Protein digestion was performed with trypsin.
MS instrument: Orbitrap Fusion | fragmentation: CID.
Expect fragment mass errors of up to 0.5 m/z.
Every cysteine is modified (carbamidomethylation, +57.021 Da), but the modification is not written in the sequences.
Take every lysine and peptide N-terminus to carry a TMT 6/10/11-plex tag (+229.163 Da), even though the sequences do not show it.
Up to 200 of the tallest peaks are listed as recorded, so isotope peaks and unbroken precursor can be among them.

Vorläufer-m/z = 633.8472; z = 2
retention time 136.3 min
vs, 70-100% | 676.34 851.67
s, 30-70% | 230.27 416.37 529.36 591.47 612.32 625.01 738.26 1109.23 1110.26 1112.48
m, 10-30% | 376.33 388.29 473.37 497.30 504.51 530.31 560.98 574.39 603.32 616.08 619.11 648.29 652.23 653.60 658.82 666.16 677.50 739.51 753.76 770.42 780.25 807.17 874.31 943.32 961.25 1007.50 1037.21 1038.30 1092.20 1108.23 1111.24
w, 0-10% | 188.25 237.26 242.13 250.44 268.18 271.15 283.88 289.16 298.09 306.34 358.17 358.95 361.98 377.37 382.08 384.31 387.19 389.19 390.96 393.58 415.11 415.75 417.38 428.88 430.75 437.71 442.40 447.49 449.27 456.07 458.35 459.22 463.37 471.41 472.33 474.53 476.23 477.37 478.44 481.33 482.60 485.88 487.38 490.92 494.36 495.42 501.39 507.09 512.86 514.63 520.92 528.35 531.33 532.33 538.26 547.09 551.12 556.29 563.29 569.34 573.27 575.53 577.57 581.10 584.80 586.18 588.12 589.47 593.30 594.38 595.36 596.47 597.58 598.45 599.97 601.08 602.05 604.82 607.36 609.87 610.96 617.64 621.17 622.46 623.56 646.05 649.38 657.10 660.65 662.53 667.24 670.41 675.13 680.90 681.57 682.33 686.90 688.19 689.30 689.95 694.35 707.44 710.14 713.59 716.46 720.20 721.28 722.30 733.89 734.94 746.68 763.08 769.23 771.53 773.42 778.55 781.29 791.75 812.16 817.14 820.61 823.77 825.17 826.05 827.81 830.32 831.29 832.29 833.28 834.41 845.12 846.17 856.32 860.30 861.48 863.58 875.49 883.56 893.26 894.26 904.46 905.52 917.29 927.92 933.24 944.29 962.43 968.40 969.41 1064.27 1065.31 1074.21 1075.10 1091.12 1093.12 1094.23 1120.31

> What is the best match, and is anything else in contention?
WLFPTSMR - 99%

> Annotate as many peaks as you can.
a1 (388.29) | b1 (416.37) | b1 isotope (417.38) | b2 (529.36) | b2 isotope (530.31) | y5 (591.47) | p-H2O^2+ (625.01) | a3 (648.29) | b3 (676.34) | b3 isotope (677.50) | y6 (738.26) | b4 (773.42) | y7 (851.67) | b5 (874.31) | b5 isotope (875.49)